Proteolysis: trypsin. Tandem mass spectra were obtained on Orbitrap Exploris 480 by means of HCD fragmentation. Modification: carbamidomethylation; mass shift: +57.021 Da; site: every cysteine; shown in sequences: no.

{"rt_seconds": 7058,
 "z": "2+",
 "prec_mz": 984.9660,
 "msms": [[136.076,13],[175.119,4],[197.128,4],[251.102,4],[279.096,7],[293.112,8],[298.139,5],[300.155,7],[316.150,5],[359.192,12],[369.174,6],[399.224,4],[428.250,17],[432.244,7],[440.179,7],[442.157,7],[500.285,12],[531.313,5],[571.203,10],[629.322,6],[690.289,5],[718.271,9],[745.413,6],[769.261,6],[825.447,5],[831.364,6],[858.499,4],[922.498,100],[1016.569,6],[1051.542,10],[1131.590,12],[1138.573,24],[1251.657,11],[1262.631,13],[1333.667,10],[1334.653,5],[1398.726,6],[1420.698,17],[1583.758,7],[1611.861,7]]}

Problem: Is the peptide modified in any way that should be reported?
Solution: No reportable modification.

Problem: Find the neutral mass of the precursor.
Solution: First m/z − 1.00728, then × 2: 1967.917 Da.

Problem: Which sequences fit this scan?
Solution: DYYEFLSEPPVEPVER
Estimated confidence: very strong
Alternative assignments: nothing close

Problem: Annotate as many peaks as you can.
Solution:
imm. Y: 136.08
y1: 175.12
PV internal: 197.13
a2: 251.10
b2: 279.10
YE internal: 293.11
YEF internal: 440.18
b3: 442.16
y4: 500.29
b4: 571.20
y5: 629.32
b5: 718.27
y7: 825.45
y8: 922.50
y9: 1051.54
y10: 1138.57
y11: 1251.66
y12: 1398.73
Likely also present: VDTAYSAMDSAIDVVGDIK, 2+, precursor 985.47. Ions: b3 316.15, y4 432.24, y5 531.31, y7 745.41, y10 1016.57, y11 1131.59, y12 1262.63, y13 1333.67, y14 1420.70, y15 1583.76